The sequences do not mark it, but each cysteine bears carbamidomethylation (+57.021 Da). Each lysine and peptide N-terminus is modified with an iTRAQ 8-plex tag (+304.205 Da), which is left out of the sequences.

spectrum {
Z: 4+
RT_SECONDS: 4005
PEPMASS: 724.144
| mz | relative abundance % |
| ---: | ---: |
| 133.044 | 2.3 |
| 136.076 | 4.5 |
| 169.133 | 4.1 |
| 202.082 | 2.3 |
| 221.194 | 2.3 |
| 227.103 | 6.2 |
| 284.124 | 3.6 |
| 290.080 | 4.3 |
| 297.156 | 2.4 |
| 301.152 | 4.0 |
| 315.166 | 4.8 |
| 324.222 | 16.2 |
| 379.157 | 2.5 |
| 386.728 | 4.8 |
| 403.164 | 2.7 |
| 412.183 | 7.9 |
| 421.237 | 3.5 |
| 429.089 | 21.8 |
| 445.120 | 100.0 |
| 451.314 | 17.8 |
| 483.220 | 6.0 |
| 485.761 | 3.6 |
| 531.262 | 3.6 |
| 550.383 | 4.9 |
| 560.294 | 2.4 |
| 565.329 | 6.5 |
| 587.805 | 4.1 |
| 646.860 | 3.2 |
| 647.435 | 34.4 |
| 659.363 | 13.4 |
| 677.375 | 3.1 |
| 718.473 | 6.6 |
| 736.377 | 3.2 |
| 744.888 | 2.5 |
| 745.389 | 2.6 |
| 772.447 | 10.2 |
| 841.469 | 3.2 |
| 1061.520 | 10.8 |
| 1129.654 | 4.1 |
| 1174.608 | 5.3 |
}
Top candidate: DGT[-18.0106]VLCELINSLYPEGQAPVK
Certainty: toss-up
Runners-up: D[-18.0106]GTVLCELINSLYPEGQAPVK - toss-up
Too few site-determining ions to place the modification firmly.
Protein match: Transgelin-2 (Tagln2, Q5XFX0); Protein positions: 58-78
Labelled peaks (first sequence):
- 451.31: y(1)
- 550.38: y(2)
- 647.44: y(3)
- 324.22: y(3)++
- 718.47: y(4)
- 1129.65: y(8)
- 565.33: y(8)++
- 646.86: y(9)++
- 560.29: b(3)
- 659.36: b(4)
- 772.45: b(5)
- 1061.52: b(7)
- 1174.61: b(8)
- 284.12: internal PEG
- 297.16: internal QAP
- 315.17: internal INS
- 403.16: internal LCE
- 412.18: internal PEGQ
- 483.22: internal PEGQA
- 133.04: imm C(cam)
- 136.08: imm Y

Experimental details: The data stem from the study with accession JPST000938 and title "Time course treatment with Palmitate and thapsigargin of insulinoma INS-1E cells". This sample is of Rattus rattus origin. Conditions of this sample: material: INS-1E insulinoma cells; strain: INS-1E. The digestion used trypsin. Data were collected with HCD fragmentation on LTQ Orbitrap Velos.